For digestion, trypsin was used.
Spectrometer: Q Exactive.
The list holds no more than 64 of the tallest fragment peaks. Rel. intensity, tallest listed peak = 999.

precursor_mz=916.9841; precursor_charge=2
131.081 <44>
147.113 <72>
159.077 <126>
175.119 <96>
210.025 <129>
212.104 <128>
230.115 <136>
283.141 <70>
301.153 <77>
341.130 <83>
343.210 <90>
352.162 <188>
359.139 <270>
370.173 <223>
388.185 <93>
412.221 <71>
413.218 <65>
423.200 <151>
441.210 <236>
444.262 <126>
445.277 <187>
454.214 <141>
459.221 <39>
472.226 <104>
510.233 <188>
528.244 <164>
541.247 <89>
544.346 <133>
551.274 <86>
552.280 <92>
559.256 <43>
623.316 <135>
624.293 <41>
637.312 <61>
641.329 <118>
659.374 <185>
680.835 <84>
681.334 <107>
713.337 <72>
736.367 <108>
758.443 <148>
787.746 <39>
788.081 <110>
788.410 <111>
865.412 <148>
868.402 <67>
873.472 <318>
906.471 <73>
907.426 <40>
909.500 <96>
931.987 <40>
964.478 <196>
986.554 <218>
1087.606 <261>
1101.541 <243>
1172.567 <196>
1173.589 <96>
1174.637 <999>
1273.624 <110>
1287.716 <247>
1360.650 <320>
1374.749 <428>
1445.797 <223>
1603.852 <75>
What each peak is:
mz,ion
147.113,y1 +K
445.277,y4 +NAL
544.346,y5 +V
659.374,y6 +D
758.443,y7 +V
873.472,y8 +D
986.554,y9 +I
1087.606,y10 +T
1174.637,y11 +S
1287.716,y12 +I
1374.749,y13 +S
1445.797,y14 +A
1603.852,y16 +GT
159.077,b2 +SA
230.115,b3 +A
388.185,b5 +GT
459.221,b6 +A
212.104,b3-H2O
370.173,b5-H2O
441.210,b6-H2O
528.244,b7-H2O
641.329,b8-H2O
131.081,a2
301.153,int(AAGT)
Possible peptides:
#1 SAAGTASISTIDVDVNALK [99%]
Share of listed intensity explained: 52%
Cleavages seen: 14 of 18